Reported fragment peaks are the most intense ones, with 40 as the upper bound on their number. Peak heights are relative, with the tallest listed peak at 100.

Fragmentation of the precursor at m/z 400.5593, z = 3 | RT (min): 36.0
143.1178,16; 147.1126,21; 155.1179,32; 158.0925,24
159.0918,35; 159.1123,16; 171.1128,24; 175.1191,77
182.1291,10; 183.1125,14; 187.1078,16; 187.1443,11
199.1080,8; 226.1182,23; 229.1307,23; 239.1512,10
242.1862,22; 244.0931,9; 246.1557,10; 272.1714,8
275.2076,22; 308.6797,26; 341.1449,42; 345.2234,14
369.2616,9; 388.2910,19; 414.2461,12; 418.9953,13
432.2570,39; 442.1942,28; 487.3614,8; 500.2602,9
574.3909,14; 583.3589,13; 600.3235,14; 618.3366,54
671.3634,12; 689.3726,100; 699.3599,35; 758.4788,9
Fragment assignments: 147.1126 = y1 +K; 275.2076 = y2 +K; 388.2910 = y3 +L; 487.3614 = y4 +V; 574.3909 = y5 +S; 758.4788 = y7 +PS; 199.1080 = b2 +TP; 442.1942 = b4 +QD; 171.1128 = a2
Match: TPQDPSSVLKK
Reliability: 0.99
Other possibilities: n/a
PTMs: none; Formula: C52H90N14O18; Theoretical neutral mass: 1198.6558 Da; Share of listed intensity explained: 17%; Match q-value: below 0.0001; Source protein: Guanine nucleotide-binding protein-like 1 (GNL1, A0A9L0RQ90); Position in protein: 263-273; Stretches of unproven order: T1-P2, Q3-D4, P5-S6

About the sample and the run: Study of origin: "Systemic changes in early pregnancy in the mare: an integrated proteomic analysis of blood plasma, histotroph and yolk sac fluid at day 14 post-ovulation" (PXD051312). Material from Equus caballus was analysed. The peptides come from proteins digested with trypsin. The experiment used HCD for fragmentation.